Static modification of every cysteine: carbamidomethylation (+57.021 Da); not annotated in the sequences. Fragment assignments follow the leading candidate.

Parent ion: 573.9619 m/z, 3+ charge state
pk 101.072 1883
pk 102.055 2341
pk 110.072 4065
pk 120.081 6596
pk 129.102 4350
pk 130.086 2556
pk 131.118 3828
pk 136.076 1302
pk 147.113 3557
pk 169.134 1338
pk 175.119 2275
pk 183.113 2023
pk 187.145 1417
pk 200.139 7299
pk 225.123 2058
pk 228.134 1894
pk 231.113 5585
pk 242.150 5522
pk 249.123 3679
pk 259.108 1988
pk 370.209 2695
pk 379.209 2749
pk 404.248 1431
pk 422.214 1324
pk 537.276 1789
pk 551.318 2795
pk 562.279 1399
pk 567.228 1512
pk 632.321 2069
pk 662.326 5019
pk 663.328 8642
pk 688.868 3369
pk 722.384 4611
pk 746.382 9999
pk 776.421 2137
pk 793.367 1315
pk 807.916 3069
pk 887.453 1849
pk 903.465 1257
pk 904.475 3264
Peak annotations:
a1	102.06
Imm-H	110.07
Imm-F	120.08
y1-H2O	129.10
y1-NH3	130.09
y1	147.11
a2	249.12
b2-H2O	259.11
y4	404.25
y5	551.32
b6-H2O	567.23
y14²⁺	722.38
Assignment: EFGGGHIKDEVFGTVK
How sure: 90%
PTMs: none; Molecular formula: C78H118N20O24; Calculated mass: 1718.8628 Da; Mass error: +0.6 ppm; Share of listed intensity explained: 31%; Backbone bonds with an ion: 4 of 15; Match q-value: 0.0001; Protein match: Twinfilin-1 (TWF1, Q12792); Taxon: Homo sapiens; Measured neutral mass: 1718.864 Da
Probable co-eluting peptide: LQQLPADFGR/2 at m/z 572.81, with y1 175.12, b2 242.15, b3 370.21, y3 379.21, y6 662.33, y8 903.47

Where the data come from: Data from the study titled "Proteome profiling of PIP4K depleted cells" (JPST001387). organism=Homo sapiens. Experimental condition: strain: U2OS; material: cells. Digestion of the proteins employed trypsin. Data were collected on Q Exactive.